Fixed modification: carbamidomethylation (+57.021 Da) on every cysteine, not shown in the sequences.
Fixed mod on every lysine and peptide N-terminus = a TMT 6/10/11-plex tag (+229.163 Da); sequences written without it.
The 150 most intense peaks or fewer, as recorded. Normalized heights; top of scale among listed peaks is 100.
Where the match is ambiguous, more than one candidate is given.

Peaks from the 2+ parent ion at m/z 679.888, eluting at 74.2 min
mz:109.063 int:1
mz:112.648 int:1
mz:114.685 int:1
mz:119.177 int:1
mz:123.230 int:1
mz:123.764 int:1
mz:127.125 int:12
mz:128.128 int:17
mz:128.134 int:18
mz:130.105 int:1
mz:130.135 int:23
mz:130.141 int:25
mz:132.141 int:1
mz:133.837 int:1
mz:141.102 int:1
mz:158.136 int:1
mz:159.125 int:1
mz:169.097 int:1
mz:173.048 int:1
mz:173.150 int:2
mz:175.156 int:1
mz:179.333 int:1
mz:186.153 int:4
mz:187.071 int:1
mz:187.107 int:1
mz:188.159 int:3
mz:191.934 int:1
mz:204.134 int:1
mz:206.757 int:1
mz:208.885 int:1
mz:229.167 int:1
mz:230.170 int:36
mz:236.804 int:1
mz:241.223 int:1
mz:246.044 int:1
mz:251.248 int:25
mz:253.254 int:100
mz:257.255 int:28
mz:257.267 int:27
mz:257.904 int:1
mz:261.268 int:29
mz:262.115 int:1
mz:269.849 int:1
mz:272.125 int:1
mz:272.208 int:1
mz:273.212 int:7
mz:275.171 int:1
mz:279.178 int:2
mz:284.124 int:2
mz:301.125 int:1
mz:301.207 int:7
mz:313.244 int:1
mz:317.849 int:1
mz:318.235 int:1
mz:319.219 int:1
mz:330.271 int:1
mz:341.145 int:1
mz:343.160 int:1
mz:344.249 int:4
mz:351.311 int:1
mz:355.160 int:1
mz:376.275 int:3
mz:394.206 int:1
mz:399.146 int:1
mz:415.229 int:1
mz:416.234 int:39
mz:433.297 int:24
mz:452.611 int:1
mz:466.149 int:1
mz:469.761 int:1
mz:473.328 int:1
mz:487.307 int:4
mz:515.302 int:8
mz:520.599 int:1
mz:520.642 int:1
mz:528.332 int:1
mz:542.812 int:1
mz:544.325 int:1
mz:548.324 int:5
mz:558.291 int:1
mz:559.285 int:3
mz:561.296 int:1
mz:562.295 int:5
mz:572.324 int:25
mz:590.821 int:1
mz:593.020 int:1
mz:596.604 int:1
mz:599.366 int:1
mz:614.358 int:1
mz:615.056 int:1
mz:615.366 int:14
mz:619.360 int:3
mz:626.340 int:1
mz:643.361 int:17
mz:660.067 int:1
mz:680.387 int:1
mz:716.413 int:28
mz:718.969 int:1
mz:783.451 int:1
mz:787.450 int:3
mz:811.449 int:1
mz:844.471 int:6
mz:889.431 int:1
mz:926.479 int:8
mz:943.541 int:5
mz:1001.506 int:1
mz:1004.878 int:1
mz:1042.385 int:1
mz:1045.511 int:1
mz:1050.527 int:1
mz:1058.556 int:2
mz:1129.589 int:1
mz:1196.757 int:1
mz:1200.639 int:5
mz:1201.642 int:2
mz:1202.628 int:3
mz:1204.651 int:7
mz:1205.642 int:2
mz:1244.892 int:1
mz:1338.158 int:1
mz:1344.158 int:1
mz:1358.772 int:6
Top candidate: ADVGAPADGK
Chance of being right: 0.99
Other contenders: none close
Modifications: only the fixed ones
Explained intensity: 54%
Source protein: Small subunit ribosomal protein S10e (MGAL_10B009147, A0A8B6F519)
Protein positions: 157-166
Annotation:
127.125 → reporter
128.128 → reporter
128.134 → reporter
130.135 → reporter
130.141 → reporter
230.170 → tag ion
272.125 → DVG internal
273.212 → a1
284.124 → PAD internal
301.207 → b1
341.145 → PADG internal
343.160 → DVGA internal
355.160 → APAD internal
376.275 → y1
416.234 → b2
433.297 → y2
487.307 → a3
515.302 → b3
544.325 → a4
548.324 → y3
572.324 → b4
615.366 → a5
619.360 → y4
643.361 → b5
716.413 → y5
783.451 → a7
787.450 → y6
811.449 → b7
844.471 → y7
926.479 → b8
943.541 → y8
1358.772 → prec

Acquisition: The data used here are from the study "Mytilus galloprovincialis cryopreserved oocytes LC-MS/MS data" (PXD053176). Derived from Mytilus galloprovincialis. The sample: material: oocytes; multiplexed conditions: seawater control, DMSO 1.5 M, ethylene glycol 1.5 M, each cryoprotectant with flash freezing or monitored slow freezing; fraction: 3. The protease used was trypsin. MS used: LTQ Orbitrap Elite.